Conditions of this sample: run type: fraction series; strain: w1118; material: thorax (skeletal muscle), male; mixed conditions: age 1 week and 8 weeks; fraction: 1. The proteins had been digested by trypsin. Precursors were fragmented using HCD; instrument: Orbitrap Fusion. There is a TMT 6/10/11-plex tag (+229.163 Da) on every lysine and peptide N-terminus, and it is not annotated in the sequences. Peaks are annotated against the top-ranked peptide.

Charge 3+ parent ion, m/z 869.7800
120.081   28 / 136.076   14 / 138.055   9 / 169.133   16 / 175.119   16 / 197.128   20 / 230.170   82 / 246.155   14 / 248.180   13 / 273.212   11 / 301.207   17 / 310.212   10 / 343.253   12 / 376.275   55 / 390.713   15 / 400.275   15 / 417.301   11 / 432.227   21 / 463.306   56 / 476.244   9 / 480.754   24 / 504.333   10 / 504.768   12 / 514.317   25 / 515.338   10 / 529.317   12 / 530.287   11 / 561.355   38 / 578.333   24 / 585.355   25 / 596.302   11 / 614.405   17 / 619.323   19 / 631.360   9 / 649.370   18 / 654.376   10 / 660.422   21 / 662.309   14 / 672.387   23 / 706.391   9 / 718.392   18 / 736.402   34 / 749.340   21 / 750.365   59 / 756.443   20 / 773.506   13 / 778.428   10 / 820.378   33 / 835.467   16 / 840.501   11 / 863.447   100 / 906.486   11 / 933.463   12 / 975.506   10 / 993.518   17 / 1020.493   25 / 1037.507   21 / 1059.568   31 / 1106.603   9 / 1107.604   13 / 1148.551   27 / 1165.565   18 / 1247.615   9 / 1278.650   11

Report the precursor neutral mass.
2606.318 Da, the result of (m/z minus 1.00728) times 3.

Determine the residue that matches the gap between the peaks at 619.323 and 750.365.
The gap amounts to 131.042; the matching residue is methionine (M) at residue mass 131.040.

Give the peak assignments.
y1 +R 175.119; y2 +A 246.155; y4 +TE 476.244; y6 +GE 662.309; y7 +S 749.340; y8 +A 820.378; y9 +L 933.463; y10 +S 1020.493; y11 +Q 1148.551; y12 +V 1247.615; b5 619.323; b6 +M 750.365; b7 +L 863.447; b9 +PV 1059.568; internal-LPV 310.212; intact tag 230.170

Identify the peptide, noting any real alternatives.
SGSGTMLPVISTVQSLASGETEAR (probable, 90%)

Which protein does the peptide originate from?
Without children, isoform B (woc, A8JRE3), residues 1010 to 1033.

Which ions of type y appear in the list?
y1, y2, y4, y6, y7, y8, y9, y10, y11 and y12.

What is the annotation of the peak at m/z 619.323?
mz=619.323; ion=b5; description=the first 5 residues (SGSGT), charge 1+